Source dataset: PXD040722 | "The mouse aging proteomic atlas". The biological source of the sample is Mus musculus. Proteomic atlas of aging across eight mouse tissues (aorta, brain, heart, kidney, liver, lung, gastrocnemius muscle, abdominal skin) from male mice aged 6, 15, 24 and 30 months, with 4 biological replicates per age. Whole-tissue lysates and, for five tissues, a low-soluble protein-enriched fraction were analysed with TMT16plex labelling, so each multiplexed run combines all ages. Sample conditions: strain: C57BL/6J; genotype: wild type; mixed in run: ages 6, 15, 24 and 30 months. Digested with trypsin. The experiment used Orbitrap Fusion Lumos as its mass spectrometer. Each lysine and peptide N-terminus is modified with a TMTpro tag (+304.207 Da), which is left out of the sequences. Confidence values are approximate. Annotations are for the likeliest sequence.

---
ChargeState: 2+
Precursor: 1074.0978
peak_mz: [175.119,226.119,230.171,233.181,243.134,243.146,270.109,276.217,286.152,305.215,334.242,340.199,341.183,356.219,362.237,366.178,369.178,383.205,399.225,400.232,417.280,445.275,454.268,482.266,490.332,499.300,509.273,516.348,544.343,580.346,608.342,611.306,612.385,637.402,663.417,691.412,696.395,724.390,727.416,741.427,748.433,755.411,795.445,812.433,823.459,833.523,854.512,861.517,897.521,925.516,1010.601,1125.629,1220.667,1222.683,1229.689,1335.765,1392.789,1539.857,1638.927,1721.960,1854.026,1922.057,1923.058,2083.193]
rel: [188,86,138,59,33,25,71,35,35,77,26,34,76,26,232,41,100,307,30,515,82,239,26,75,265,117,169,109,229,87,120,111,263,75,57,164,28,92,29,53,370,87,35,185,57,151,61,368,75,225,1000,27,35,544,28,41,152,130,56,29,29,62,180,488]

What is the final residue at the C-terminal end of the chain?
It is arginine (R).

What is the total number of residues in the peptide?
It has 17 residues.

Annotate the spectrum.
y1 175.119
y3 400.232
y4 499.300
y5 612.385
y6 741.427
y7 854.512
y9 1010.601
y10 1125.629
y11 1222.683
y12 1335.765
y13 1392.789
y14 1539.857
y15 1638.927
b1 362.237
b2 509.273
b3 608.342
b4 755.411
b5 812.433
b6 925.516
y2-17 286.152
y3-17 383.205
y16-64 1721.960
b2-64 445.275
b3-64 544.343
b4-64 691.412
b5-64 748.433
b6-64 861.517
b10-64 1229.689
a1 334.242
a3 580.346
a4 727.416
a6 897.521
internal-PQ 226.119
internal-LE 243.134
internal-PDG 270.109
internal-LEL 356.219
internal-PDGV 369.178
internal-GVLE 399.225
internal-PDGVL 482.266
internal-PDGVLE 611.306
tag ion 305.215

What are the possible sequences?
GM(+15.99)VFGIPDGVLELVPQR
Confidence: 0.99

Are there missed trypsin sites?
No missed sites.